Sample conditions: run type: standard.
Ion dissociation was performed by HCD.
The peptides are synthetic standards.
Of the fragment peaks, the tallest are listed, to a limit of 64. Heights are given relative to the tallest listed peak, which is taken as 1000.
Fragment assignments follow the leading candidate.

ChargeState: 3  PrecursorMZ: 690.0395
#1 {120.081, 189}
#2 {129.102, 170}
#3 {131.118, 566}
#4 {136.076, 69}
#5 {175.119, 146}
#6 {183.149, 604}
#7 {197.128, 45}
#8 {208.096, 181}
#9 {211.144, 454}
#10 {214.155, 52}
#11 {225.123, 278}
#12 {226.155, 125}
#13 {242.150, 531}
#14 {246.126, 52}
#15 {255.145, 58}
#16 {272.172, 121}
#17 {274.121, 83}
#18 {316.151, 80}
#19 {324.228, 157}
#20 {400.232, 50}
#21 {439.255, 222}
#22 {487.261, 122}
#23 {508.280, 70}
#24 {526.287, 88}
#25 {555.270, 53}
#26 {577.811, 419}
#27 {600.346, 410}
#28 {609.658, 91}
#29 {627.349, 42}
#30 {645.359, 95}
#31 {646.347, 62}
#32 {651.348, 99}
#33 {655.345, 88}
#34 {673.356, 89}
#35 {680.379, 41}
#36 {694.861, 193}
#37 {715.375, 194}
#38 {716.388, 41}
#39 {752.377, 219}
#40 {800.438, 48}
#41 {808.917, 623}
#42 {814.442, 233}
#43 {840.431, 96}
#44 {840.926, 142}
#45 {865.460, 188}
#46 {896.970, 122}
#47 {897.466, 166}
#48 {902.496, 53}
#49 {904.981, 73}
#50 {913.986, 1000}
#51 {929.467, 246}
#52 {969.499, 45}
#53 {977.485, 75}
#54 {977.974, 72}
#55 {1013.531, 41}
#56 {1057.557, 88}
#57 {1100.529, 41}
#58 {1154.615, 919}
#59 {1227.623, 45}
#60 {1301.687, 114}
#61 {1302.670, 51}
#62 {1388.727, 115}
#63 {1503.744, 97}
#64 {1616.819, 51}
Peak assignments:
- 120.081: imm(F)
- 175.119: y1
- 183.149: internal-PI-CO
- 211.144: internal-PI
- 214.155: a2
- 225.123: b2-NH3
- 226.155: internal-PK
- 242.150: b2
- 255.145: y2-NH3
- 272.172: y2
- 316.151: internal-LDS
- 324.228: internal-PIL
- 400.232: y3
- 439.255: internal-PILD
- 487.261: y4
- 526.287: internal-PILDS
- 577.811: y10++
- 600.346: y5
- 609.658: y16+++
- 651.348: y11++
- 673.356: internal-PILDSF
- 694.861: y12++
- 715.375: y6
- 752.377: y13++
- 808.917: y14++
- 814.442: y7
- 865.460: y15++
- 897.466: b8-NH3
- 904.981: y16-H2O++
- 913.986: y16++
- 929.467: y8
- 969.499: y17-NH3++
- 1057.557: y9
- 1154.615: y10
- 1301.687: y11
- 1388.727: y12
- 1503.744: y13
- 1616.819: y14
ID: LQPILDSFPKDVDLSQPR
ID confidence: 99%
Calculated mass: 2067.1001 Da | Precursor mass error: -1.6 ppm | Share of listed intensity explained: 79% | Cleavages seen: 16 of 17 | Neutral mass: 2067.097 Da | Residues whose order the peaks leave open: L1-Q2